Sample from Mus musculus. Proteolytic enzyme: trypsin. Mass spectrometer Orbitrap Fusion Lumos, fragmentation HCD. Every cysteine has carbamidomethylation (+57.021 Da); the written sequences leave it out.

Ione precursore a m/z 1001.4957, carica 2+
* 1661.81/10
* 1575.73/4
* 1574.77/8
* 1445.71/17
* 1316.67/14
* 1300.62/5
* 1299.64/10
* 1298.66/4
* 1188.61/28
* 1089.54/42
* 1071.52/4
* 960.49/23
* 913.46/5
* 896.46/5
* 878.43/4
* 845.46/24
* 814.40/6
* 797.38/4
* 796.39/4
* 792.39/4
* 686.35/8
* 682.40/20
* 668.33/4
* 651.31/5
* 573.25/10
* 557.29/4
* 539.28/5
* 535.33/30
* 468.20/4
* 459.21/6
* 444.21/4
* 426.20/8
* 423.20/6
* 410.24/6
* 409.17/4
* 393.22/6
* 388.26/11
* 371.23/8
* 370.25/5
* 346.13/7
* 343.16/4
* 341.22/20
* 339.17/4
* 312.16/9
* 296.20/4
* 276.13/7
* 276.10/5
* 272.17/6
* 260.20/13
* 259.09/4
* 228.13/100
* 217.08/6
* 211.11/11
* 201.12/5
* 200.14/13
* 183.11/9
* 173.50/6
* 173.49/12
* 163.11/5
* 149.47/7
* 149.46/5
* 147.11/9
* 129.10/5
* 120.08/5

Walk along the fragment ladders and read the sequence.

Precursor: m/z 1001.4957; charge: 2+; neutral mass: 2000.977 Da.

The y-ion series, read from the C-terminus, with a start of 19.018 (water plus a proton):
y1 147.11: +128.09 = K
y2 260.20: +113.09 = L/I
y3 388.26: +128.06 = Q
y4 535.33: +147.07 = F
y5 682.40: +147.07 = F
y6 845.46: +163.06 = Y
y7 960.49: +115.03 = D
y8 1089.54: +129.05 = E
y9 1188.61: +99.07 = V
y10 1316.67: +128.06 = Q
y11 1445.71: +129.04 = E
y12 1574.77: +129.06 = E
y13 1661.81: +87.04 = S
Taking the last y ion from MH+ leaves 340.17 = a gap that this step does not resolve

Series: b; read from: N-terminus; start: a proton (1.007):
b2 228.13: +227.12 = a gap consistent with A + R, or L/I + N, or Q + V
b3 341.22: +113.09 = L/I
b5 557.29: +216.07 = a gap consistent with D + T, or E + S
b6 686.35: +129.06 = E
b7 814.40: +128.05 = Q
b8 913.46: +99.06 = V

Putting the steps together: <gap 227.12>LSEEQVEDYFFQLK. This is not a full sequence. Leu and Ile weigh the same, so both are written L.

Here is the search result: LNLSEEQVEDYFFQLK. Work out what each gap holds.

Gap 227.12 -> LN (227.127)
Peptide mass: 2000.973 Da (calculated).

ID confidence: 0.99
Labelled peaks: [(228.13, "b2+"), (1089.54, "y8+"), (535.33, "y4+"), (1188.61, "y9+"), (845.46, "y6+"), (960.49, "y7+"), (341.22, "b3+"), (682.40, "y5+"), (1445.71, "y11+"), (1316.67, "y10+"), (200.14, "a2+"), (260.20, "y2+"), (388.26, "y3+"), (211.11, "b2-NH3+"), (1661.81, "y13+"), (1299.64, "y10-NH3+"), (147.11, "y1+"), (183.11, "internal LS-H2O"), (371.23, "y3-NH3+"), (686.35, "b6+"), (1574.77, "y12+"), (276.13, "internal FQ"), (346.13, "internal SEE"), (814.40, "b7+"), (217.08, "internal SE"), (410.24, "b4-H2O+"), (459.21, "internal LSEE"), (201.12, "internal LS"), (896.46, "b8-NH3+"), (539.28, "b5-H2O+"), (120.08, "imm. F"), (129.10, "y1-H2O+"), (370.25, "y3-H2O+"), (913.46, "b8+"), (1071.52, "y8-H2O+"), (557.29, "b5+"), (259.09, "internal EE"), (444.21, "internal NLSE"), (668.33, "b6-H2O+"), (1298.66, "y10-H2O+"), (797.38, "b7-NH3+"), (796.39, "b7-H2O+")]